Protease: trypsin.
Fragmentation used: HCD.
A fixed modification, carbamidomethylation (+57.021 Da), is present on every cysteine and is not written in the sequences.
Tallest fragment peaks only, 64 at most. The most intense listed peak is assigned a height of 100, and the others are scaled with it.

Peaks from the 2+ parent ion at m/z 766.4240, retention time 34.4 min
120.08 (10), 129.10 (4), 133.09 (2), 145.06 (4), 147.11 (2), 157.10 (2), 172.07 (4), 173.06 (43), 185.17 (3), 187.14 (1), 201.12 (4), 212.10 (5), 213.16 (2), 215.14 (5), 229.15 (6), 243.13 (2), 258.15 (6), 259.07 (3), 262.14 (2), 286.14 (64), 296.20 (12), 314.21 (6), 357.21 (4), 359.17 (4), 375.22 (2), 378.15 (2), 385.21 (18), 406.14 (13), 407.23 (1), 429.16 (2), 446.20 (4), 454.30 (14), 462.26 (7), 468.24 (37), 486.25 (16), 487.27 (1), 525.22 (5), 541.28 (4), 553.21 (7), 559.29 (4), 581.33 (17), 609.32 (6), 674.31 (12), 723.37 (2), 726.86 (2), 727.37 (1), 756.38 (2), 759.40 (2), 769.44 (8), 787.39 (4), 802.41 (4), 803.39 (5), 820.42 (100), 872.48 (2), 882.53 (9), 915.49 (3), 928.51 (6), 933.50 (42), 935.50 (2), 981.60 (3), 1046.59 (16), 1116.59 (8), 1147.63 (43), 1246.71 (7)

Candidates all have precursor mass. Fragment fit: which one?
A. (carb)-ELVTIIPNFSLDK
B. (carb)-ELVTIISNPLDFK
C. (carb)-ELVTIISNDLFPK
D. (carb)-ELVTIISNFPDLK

It is A, (carb)-ELVTIIPNFSLDK. Matched b and y ions per candidate: 15 for A, 10 for B, 10 for C and 11 for D.

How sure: very high, 99%
Ion assignments: 820.42 y7; 286.14 b2; 1147.63 y10; 173.06 b1; 933.50 y8; 468.24 b4-H2O; 385.21 b3; 581.33 b5-H2O; 1046.59 y9; 486.25 b4; 674.31 internal PNFSLD; 296.20 internal LVT-H2O; 120.08 Imm-F; 462.26 y4; 1246.71 y11; 314.21 internal LVT; 609.32 y5; 258.15 a2; 215.14 internal TI; 803.39 y7-NH3; 212.10 internal PN; 446.20 internal PNFS; 145.06 a1; 201.12 internal VT; 129.10 y1-H2O; 357.21 a3; 559.29 internal PNFSL; 802.41 y7-H2O; 359.17 internal PNF; 185.17 internal LV-CO; 915.49 y8-H2O; 723.37 y6; 213.16 internal LV; 262.14 y2; 375.22 y3; 147.11 y1; 187.14 internal TI-CO